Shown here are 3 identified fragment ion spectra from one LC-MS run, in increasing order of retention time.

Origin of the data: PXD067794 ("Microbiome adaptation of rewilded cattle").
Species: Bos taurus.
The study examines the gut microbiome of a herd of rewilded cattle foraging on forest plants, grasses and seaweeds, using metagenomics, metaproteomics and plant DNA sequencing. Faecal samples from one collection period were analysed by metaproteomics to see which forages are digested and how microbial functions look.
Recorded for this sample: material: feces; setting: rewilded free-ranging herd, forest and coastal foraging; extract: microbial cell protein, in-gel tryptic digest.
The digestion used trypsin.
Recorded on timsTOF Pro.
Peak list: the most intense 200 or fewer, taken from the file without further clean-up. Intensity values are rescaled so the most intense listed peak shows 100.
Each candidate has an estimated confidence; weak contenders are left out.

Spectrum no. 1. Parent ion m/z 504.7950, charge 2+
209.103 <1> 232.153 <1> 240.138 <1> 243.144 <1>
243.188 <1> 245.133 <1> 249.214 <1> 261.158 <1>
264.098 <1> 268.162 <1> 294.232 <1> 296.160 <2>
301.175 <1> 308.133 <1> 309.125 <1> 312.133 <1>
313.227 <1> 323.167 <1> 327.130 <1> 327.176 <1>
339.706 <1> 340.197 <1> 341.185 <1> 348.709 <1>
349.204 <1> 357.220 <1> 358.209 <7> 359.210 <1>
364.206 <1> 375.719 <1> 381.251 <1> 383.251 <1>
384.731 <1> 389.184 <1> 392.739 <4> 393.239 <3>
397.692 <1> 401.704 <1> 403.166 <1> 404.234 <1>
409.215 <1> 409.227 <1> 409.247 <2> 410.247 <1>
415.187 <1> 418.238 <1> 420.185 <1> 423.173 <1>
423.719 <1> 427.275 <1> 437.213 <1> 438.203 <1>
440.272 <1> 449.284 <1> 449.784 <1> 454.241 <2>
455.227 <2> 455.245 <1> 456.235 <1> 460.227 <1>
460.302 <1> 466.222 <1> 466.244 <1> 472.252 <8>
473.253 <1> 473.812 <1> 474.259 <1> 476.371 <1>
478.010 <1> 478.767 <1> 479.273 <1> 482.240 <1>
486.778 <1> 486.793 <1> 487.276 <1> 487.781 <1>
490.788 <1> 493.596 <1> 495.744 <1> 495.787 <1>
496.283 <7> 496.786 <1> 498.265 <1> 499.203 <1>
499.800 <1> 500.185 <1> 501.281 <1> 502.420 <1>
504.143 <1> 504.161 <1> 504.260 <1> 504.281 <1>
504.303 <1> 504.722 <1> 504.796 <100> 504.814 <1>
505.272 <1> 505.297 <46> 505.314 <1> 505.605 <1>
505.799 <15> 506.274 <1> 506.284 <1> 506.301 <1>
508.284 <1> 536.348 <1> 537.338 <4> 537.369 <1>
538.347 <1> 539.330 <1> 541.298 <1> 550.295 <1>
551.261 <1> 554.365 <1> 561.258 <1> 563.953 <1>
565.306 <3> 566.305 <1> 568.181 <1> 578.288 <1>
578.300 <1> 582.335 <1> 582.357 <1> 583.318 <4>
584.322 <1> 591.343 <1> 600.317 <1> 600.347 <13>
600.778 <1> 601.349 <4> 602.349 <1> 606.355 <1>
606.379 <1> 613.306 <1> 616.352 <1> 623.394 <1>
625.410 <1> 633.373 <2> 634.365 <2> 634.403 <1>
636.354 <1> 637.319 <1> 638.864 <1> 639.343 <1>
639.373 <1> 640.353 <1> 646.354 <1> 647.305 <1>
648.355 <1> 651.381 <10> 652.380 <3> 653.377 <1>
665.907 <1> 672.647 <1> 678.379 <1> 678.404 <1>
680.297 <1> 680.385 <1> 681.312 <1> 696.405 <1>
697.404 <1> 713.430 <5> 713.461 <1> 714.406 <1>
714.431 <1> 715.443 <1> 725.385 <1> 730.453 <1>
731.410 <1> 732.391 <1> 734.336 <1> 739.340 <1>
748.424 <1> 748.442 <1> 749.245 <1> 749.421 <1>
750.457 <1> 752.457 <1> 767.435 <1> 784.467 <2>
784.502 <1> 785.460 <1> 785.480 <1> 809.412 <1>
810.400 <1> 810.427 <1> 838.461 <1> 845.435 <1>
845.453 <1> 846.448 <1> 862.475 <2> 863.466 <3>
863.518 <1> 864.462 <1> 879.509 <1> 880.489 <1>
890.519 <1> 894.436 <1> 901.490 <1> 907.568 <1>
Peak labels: 261.158: y2, 358.209: y3, 472.252: y4, 600.347: y5, 713.430: y6, 357.220: y6(2+), 784.467: y7, 392.739: y7(2+), 449.284: y8(2+), 296.160: b3, 409.247: b4, 537.338: b5, 651.381: b6, 748.442: b7, 862.475: b8, 243.144: y2-18, 340.197: y3-18, 341.185: y3-17, 454.241: y4-18, 455.227: y4-17, 583.318: y5-17, 696.405: y6-17, 348.709: y6-17(2+), 767.435: y7-17, 633.373: b6-18, 634.365: b6-17, 731.410: b7-17, 845.453: b8-17, 268.162: a3, 381.251: a4, 495.787: parent-18(2+), 496.283: parent-17(2+), 504.796: parent(2+), 359.210: y3 iso1, 393.239: y7(2+) iso1, 410.247: b4 iso1, 449.784: y8(2+) iso1, 455.245: y4-18 iso1, 473.253: y4 iso1, 474.259: y4 iso2, 496.786: parent-17(2+) iso1, 505.297: parent(2+) iso1, 505.799: parent(2+) iso2, 506.301: parent(2+) iso3, 584.322: y5-17 iso1, 601.349: y5 iso1, 602.349: y5 iso2, 652.380: b6 iso1, 697.404: y6-17 iso1, 714.431: y6 iso1
Ranking:
#1 [Gln->pyro-Glu]-QLALKNPNK	secure, 99%
Mods: cyclisation to pyroglutamate on the N-terminus | Formula: C45H77N13O13 | Calculated monoisotopic mass: 1007.5764 Da | Share of listed intensity explained: 83% | Order not shown by the fragments: none

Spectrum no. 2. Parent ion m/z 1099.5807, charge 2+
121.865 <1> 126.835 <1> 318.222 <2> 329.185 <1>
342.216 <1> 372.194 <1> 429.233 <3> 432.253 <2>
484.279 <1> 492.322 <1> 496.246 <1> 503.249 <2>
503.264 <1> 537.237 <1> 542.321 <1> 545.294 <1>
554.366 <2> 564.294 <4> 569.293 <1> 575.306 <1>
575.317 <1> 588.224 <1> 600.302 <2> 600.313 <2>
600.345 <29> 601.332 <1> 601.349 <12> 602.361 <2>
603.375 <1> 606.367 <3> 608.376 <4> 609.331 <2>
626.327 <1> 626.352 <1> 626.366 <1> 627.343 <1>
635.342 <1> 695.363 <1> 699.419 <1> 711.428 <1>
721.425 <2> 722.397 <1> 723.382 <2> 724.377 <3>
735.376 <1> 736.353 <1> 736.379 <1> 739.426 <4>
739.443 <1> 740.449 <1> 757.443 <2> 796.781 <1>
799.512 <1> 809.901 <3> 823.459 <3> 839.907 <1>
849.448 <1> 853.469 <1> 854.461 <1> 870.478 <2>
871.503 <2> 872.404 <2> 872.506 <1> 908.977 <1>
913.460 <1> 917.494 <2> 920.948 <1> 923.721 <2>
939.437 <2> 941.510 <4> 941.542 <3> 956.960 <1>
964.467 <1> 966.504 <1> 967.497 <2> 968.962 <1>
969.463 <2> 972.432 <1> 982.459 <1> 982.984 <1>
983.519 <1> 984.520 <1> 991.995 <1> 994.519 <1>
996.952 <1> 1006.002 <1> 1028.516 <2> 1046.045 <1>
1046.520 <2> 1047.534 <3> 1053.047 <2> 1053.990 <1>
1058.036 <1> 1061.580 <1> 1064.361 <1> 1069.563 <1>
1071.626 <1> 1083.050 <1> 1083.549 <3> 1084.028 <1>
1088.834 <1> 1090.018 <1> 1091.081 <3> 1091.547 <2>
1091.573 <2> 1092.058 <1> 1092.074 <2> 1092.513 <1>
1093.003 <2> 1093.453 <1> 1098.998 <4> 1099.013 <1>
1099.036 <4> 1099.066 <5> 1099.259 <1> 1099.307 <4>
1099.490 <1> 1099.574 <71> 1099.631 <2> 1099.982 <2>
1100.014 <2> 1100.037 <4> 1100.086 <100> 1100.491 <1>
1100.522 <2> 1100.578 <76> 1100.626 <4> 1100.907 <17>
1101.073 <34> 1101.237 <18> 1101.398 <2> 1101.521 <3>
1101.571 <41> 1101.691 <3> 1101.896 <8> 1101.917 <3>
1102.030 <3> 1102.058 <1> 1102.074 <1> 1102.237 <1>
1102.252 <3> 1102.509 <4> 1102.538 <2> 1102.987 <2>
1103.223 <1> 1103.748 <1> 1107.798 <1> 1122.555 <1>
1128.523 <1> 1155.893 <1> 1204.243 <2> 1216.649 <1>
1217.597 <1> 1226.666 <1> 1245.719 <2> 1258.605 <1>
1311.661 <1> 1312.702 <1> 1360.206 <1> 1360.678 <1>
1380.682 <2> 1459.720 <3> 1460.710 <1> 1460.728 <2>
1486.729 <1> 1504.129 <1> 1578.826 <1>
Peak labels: 432.253: y4, 600.345: y6, 699.419: y7, 870.478: y9, 941.510: y10, 1069.563: y11, 1216.649: y12, 1459.720: y14, 626.352: b6, 739.426: b7, 853.469: b8, 600.313: y12-17(2+), 1006.002: y19-17(2+), 496.246: b5-17, 609.331: b6-17, 721.425: b7-18, 722.397: b7-17, 1311.661: b12-17, 1091.081: parent-17(2+), 1099.574: parent(2+), 601.349: y6 iso1, 1460.728: y14 iso1
Ranking:
#1 LGNVELINEFQANGVPASGIR	probable, 90%
Mods: none | Formula: C96H156N28O31 | Calculated monoisotopic mass: 2197.1491 Da | Share of listed intensity explained: 22% | Protein: Unconventional myosin-Ia (MYO1A, P10568) | Order not shown by the fragments: L1-L6, N13-G14, P16-A17, S18-R21

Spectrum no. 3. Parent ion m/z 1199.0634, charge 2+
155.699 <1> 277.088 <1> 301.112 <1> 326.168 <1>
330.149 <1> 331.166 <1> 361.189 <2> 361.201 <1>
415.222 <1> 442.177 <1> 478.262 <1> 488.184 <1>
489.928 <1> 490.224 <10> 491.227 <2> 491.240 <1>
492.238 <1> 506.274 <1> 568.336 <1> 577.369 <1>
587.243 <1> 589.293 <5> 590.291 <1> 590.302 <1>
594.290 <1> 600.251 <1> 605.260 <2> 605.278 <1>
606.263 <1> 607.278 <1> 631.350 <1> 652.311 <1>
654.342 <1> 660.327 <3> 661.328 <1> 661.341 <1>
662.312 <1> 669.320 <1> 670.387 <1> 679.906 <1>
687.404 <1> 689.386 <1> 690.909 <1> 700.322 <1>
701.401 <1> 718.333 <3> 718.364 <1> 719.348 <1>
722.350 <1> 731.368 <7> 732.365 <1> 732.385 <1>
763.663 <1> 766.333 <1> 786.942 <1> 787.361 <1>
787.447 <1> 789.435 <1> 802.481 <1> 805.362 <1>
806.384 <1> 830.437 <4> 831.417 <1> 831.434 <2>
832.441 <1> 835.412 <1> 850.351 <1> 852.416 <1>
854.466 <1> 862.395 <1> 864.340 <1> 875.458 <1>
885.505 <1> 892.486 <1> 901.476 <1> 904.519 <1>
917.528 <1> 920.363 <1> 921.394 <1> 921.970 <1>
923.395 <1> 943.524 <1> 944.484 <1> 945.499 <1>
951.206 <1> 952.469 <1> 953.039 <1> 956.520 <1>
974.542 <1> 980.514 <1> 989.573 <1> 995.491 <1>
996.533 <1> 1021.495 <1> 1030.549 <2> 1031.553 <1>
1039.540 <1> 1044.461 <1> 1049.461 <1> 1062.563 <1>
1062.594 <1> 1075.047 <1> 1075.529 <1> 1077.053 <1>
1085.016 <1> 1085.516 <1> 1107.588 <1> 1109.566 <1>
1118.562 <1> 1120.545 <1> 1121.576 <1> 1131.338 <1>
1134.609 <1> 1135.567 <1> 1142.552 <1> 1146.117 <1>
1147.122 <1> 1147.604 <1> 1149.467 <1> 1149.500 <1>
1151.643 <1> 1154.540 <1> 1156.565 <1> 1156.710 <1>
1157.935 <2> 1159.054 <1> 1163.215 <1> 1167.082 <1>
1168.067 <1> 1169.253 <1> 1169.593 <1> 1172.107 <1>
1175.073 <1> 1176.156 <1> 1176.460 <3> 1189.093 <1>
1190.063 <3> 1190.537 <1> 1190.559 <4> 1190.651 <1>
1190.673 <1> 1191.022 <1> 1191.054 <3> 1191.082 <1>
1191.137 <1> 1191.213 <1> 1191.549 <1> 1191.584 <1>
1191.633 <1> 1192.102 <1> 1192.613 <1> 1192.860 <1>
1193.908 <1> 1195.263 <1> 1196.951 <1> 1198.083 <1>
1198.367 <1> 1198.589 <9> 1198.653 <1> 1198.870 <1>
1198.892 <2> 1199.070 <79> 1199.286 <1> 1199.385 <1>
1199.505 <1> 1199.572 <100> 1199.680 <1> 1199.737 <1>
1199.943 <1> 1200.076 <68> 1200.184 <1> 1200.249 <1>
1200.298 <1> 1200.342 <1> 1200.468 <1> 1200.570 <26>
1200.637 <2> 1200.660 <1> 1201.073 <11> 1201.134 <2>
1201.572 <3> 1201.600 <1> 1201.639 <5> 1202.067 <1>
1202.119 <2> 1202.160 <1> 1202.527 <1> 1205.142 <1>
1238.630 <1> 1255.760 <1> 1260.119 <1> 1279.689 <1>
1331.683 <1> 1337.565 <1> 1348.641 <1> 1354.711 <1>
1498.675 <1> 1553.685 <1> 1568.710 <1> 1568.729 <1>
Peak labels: 361.189: y3, 490.224: y4, 589.293: y5, 660.327: y6, 731.368: y7, 830.437: y8, 943.524: y9, 1030.549: y10, 605.260: b6, 718.333: b7, 805.362: b8, 1149.467: b11, 488.184: b5-18, 587.243: b6-18, 654.342: b7-64, 700.322: b7-18, 787.361: b8-18, 1190.063: parent-18(2+), 1190.537: parent-17(2+), 1199.070: parent(2+), 491.227: y4 iso1, 590.302: y5 iso1, 661.328: y6 iso1, 831.434: y8 iso1, 832.441: y8 iso2, 1031.553: y10 iso1, 1190.559: parent-18(2+) iso1
Ranking:
#1 SAAEM[Oxidation]VLSDDNFASIVAAVEEGR	secure, 99%
Mods: oxidation on M5 | Formula: C100H161N27O39S | Calculated monoisotopic mass: 2396.1166 Da | Share of listed intensity explained: 29% | Protein: Calcium-transporting ATPase (ATP2A3, A0A3Q1MTP9) | Order not shown by the fragments: S1-V6, D9-N11, F12-A13, E21-R23